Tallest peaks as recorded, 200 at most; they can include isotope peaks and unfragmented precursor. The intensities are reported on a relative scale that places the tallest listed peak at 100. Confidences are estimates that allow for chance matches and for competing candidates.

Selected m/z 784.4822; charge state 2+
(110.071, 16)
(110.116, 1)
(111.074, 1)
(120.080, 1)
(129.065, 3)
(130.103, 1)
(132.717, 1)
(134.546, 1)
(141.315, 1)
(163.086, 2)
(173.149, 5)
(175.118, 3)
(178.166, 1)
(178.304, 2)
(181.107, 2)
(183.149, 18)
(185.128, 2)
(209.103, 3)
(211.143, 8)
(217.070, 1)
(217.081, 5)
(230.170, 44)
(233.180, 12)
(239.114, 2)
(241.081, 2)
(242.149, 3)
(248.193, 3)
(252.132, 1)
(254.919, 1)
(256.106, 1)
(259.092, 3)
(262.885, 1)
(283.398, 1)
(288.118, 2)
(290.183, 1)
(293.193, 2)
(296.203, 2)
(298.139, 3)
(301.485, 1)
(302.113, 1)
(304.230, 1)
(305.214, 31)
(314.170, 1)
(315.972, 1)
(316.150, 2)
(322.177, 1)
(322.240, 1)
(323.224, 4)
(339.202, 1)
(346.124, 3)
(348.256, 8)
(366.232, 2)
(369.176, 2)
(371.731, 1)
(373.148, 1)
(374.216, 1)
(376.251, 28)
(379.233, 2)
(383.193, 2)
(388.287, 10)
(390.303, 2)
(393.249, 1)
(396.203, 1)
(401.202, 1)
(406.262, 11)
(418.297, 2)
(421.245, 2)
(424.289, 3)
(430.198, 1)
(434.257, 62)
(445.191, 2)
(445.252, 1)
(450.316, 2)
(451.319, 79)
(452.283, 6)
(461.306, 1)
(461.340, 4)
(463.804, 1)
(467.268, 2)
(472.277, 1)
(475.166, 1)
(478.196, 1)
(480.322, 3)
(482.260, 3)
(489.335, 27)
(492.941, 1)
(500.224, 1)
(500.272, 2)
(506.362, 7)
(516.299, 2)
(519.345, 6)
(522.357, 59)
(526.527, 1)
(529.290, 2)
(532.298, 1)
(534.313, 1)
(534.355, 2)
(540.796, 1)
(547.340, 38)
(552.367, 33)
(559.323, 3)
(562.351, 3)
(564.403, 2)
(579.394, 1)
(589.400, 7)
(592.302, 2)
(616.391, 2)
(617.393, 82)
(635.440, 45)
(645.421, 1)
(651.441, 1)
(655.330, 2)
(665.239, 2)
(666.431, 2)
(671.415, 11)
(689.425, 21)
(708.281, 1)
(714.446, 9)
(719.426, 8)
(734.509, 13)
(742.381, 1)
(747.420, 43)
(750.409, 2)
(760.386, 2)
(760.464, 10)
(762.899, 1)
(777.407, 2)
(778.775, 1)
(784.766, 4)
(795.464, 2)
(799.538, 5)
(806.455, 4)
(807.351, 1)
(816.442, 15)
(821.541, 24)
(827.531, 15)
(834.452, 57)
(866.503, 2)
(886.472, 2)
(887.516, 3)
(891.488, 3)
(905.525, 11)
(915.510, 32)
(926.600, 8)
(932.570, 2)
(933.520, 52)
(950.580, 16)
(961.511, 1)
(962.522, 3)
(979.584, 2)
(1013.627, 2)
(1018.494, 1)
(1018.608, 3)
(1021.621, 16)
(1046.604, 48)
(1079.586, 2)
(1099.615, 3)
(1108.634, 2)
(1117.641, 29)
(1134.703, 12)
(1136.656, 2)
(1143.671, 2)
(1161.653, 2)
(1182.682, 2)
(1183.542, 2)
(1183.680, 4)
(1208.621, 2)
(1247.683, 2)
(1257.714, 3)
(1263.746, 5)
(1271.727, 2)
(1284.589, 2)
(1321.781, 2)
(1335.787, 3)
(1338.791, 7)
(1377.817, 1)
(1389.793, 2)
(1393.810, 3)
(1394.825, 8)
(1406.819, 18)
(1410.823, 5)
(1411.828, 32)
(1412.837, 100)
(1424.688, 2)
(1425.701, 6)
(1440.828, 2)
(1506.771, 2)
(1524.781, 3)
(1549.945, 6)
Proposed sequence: [TMTpro]-ELAESVIAK[TMTpro] - 0.99
Modifications: a TMTpro tag on the N-terminus and a TMTpro tag on K9
Elemental formula: C58[13C]14H124N12[15N]4O21
Share of listed intensity explained: 47%
Bonds covered: 8 of 8
Observed mass: 1566.950 Da
Order not fixed by the main ion series: none
Fragment matches: 451.319 (y1), 434.257 (b1), 522.357 (y2), 834.452 (b5), 933.520 (b6), 1046.604 (b7), 635.440 (y3), 747.420 (b4), 547.340 (b2), 915.510 (b6-H2O), 305.214 (whole tag), 1117.641 (b8), 821.541 (y5), 950.580 (y6), 1021.621 (y7), 816.442 (b5-H2O), 734.509 (y4), 1134.703 (y8), 406.262 (a1), 905.525 (a6), 719.426 (a4), 519.345 (a2), 217.081 (internal ES), 806.455 (a5), 298.139 (internal ESV-H2O), 1018.608 (a7), 932.570 (y6-H2O), 316.150 (internal ESV), 185.128 (internal LA), 288.118 (internal AES), 401.202 (internal LAES), 314.170 (internal LAE)

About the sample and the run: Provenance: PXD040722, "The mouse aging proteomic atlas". Organism(s): Mus musculus. Conditions of this sample: strain: C57BL/6J; genotype: wild type; mixed in run: ages 6, 15, 24 and 30 months. The sample was digested using trypsin. Spectra were acquired on Orbitrap Fusion Lumos.